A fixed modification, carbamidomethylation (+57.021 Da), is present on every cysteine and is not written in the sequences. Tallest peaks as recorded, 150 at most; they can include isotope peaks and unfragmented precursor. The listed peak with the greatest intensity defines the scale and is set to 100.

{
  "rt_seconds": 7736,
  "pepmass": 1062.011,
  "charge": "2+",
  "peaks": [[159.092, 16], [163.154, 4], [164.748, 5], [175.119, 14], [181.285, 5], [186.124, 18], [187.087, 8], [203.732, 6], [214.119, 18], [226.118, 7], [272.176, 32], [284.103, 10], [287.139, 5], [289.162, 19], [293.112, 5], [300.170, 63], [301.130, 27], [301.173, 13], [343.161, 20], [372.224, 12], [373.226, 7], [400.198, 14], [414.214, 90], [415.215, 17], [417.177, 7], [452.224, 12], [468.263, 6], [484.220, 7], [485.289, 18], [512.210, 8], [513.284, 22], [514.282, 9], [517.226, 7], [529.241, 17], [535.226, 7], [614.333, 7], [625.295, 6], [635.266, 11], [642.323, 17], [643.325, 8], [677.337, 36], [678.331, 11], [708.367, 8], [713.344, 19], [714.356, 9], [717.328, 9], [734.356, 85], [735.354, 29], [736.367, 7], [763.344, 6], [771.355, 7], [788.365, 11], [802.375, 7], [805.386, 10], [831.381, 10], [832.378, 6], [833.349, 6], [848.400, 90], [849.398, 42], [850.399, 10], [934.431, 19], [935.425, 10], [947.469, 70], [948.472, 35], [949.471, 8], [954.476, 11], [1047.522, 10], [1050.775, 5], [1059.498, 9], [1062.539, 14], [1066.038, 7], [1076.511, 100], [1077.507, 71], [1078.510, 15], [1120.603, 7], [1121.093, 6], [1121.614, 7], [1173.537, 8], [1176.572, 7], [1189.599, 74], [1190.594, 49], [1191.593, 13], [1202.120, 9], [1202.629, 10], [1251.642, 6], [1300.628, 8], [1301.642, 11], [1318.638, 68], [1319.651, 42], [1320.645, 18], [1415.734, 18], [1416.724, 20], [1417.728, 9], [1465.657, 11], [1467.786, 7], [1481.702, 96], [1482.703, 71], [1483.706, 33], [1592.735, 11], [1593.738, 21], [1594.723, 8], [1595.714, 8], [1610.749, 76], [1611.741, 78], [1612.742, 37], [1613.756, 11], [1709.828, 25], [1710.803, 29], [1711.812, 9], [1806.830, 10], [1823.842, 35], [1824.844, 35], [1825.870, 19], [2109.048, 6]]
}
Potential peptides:
1. IWNVEYEIEVNGPQYNR: almost certain, 98%
Modified residues: none; Theoretical neutral mass: 2122.0120 Da; Explained intensity: 81%; Cleavages seen: 14 of 16
Peaks accounted for:
m/z 175.119: y(1)
m/z 289.162: y(2)
m/z 452.224: y(3)
m/z 677.337: y(5)
m/z 734.356: y(6)
m/z 848.400: y(7)
m/z 947.469: y(8)
m/z 1076.511: y(9)
m/z 1189.599: y(10)
m/z 1318.638: y(11)
m/z 1481.702: y(12)
m/z 1610.749: y(13)
m/z 1709.828: y(14)
m/z 1823.842: y(15)
m/z 300.170: b(2)
m/z 414.214: b(3)
m/z 513.284: b(4)
m/z 642.323: b(5)
m/z 805.386: b(6)
m/z 934.431: b(7)
m/z 1047.522: b(8)
m/z 1176.572: b(9)
m/z 717.328: y(6)-NH3
m/z 831.381: y(7)-NH3
m/z 1059.498: y(9)-NH3
m/z 1300.628: y(11)-H2O
m/z 1592.735: y(13)-H2O
m/z 1806.830: y(15)-NH3
m/z 625.295: b(5)-NH3
m/z 788.365: b(6)-NH3
m/z 272.176: a(2)
m/z 485.289: a(4)
m/z 614.333: a(5)
m/z 186.124: int NV-CO
m/z 214.119: int NV
m/z 226.118: int PQ
m/z 293.112: int EY
m/z 301.130: int WN
m/z 343.161: int NVE
m/z 400.198: int WNV
m/z 529.241: int WNVE
m/z 159.092: W immonium
m/z 301.173: b(2) 13C
m/z 415.215: b(3) 13C
m/z 643.325: b(5) 13C
m/z 735.354: y(6) 13C
m/z 832.378: y(7)-NH3 13C
m/z 849.398: y(7) 13C
m/z 850.399: y(7) 13C2
m/z 948.472: y(8) 13C
m/z 949.471: y(8) 13C2
m/z 1077.507: y(9) 13C
m/z 1078.510: y(9) 13C2
m/z 1190.594: y(10) 13C
m/z 1191.593: y(10) 13C2
m/z 1301.642: y(11)-H2O 13C
m/z 1319.651: y(11) 13C
m/z 1320.645: y(11) 13C2
m/z 1482.703: y(12) 13C
m/z 1483.706: y(12) 13C2
m/z 1611.741: y(13) 13C
m/z 1612.742: y(13) 13C2
m/z 1613.756: y(13) 13C3
m/z 1824.844: y(15) 13C

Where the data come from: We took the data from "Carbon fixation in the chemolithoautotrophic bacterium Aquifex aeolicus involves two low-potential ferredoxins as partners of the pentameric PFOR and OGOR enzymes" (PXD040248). This sample is of Aquifex aeolicus origin. The sample: strain: VF5; material: cells; medium: SME mineral medium with H2/CO2 and thiosulfate; time: late exponential phase; extract: soluble fraction. The peptides come from proteins digested with trypsin. Precursors were fragmented using HCD; instrument: Q Exactive.